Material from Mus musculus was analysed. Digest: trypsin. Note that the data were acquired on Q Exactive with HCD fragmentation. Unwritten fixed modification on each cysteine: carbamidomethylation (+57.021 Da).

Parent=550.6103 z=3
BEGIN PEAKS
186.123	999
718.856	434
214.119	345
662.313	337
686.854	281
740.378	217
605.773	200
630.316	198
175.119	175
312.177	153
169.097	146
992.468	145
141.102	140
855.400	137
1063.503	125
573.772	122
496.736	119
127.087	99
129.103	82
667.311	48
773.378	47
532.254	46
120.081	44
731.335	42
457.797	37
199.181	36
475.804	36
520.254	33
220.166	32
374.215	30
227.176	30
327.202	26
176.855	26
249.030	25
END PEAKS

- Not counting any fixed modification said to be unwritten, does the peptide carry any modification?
  Yes. On the peptide: oxidation on M5 and a diglycine remnant of ubiquitin on K10.

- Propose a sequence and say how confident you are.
  NVILM(ox)AHDGK(gg)EHR
Reliability: secure

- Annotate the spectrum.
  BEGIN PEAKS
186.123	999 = a2
718.856	434 = y11²⁺
214.119	345 = b2
662.313	337 = y10²⁺
686.854	281 = y11-CH4SO²⁺
740.378	217 = y5
605.773	200 = y9²⁺
630.316	198 = y10-CH4SO²⁺
175.119	175 = y1
312.177	153 = y2
169.097	146 = none
992.468	145 = y7
141.102	140 = none
855.400	137 = y6
1063.503	125 = y8
573.772	122 = y9-CH4SO²⁺
496.736	119 = y7²⁺
127.087	99 = none
129.103	82 = none
667.311	48 = none
773.378	47 = none
532.254	46 = y8²⁺
120.081	44 = none
731.335	42 = none
457.797	37 = none
199.181	36 = IL-CO internal
475.804	36 = none
520.254	33 = none
220.166	32 = none
374.215	30 = none
227.176	30 = IL internal
327.202	26 = b3
176.855	26 = none
249.030	25 = none
END PEAKS

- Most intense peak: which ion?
  You are looking at a2 at m/z 186.123, which corresponds to the first 2 residues (NV), charge 1+, minus CO.

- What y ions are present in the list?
  y1, y2, y5, y6, y7, y8, y9, y10 and y11.

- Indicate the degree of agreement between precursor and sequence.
  Compared with the calculated m/z (550.6107), the error amounts to -0.8 ppm.

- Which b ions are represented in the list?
  b2 and b3.